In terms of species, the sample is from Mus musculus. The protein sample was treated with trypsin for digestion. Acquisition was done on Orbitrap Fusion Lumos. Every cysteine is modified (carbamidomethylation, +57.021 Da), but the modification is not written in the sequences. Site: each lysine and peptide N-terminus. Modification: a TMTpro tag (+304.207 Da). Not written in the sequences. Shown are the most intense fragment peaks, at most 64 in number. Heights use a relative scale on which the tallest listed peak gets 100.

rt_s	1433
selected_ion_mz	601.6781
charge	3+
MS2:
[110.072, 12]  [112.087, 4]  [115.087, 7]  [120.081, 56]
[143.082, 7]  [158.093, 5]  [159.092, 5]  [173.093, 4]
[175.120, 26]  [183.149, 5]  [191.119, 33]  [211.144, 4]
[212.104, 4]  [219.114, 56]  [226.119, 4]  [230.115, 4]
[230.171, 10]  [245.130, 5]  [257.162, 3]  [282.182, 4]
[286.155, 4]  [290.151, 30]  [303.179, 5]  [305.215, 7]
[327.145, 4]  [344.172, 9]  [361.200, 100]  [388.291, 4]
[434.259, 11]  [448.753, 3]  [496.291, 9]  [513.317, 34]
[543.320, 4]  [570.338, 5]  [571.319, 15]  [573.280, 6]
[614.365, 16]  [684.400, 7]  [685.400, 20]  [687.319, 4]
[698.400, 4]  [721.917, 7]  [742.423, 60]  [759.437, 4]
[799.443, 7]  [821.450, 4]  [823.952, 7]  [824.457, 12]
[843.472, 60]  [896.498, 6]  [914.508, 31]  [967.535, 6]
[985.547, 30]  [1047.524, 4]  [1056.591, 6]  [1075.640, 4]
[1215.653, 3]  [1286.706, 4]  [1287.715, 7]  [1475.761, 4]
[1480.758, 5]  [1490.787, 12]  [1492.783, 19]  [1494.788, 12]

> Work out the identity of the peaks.
175.120 = y1 | 361.200 = y2 | 573.280 = y4 | 687.319 = y5 | 434.259 = b1 | 571.319 = b2 | 684.400 = b3 | 721.917 = b7++ | 158.093 = y1-NH3 | 344.172 = y2-NH3 | 543.320 = a2 | 759.437 = internal KNPD | 110.072 = imm H | 112.087 = imm R-NH3 | 159.092 = imm W | 305.215 = tag ion

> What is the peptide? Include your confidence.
{"EHIKNPDWR": "99%"}

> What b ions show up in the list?
b1, b2, b3 and b7.

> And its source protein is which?
Importin subunit beta-1 (Kpnb1, P70168), residues 373 to 381.

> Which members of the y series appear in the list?
y1, y2, y4 and y5.